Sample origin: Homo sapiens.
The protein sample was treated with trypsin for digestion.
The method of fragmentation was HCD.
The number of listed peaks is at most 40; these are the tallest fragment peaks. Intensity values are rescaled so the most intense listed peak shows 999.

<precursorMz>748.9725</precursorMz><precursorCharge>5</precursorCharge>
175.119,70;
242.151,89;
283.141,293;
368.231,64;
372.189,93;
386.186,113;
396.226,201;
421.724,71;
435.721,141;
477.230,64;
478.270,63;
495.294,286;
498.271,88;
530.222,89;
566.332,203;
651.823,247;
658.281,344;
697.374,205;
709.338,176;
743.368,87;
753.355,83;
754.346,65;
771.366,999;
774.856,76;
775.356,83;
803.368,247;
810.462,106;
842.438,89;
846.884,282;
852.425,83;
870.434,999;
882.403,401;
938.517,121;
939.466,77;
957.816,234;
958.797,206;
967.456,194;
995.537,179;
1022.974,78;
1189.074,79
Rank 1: EREDQLVPGQLVAMLQGIASGMN[Deamidated]YLSNHNYVHR (probable, 85%)
Mods: deamidation on N23
Chemical formula: C161H254N48O51S2
Mass error: +1.7 ppm
Residues the ladder does not order: E1-D4, P8-V12, A13-Q16, G17-I18, Y24-S26, N27-H32
Assignments: 175.12 (y1) | 242.15 (internal QL) | 283.14 (internal PGQ) | 386.19 (b6^2) | 396.23 (internal PGQL) | 435.72 (b7^2) | 495.29 (internal PGQLV) | 530.22 (b4) | 566.33 (internal PGQLVA) | 651.82 (y10^2) | 658.28 (b5) | 709.34 (y11^2) | 743.37 (a6) | 753.36 (b6-H2O) | 754.35 (b6-NH3) | 771.37 (b6) | 774.86 (y12^2) | 775.36 (y12^2 iso1) | 803.37 (y13^2) | 842.44 (a7) | 846.88 (y14^2) | 852.43 (b7-H2O) | 870.43 (b7) | 882.40 (y15^2) | 939.47 (y7) | 957.82 (y26^3) | 967.46 (y17^2) | 1022.97 (y18-NH3^2) | 1189.07 (y21^2)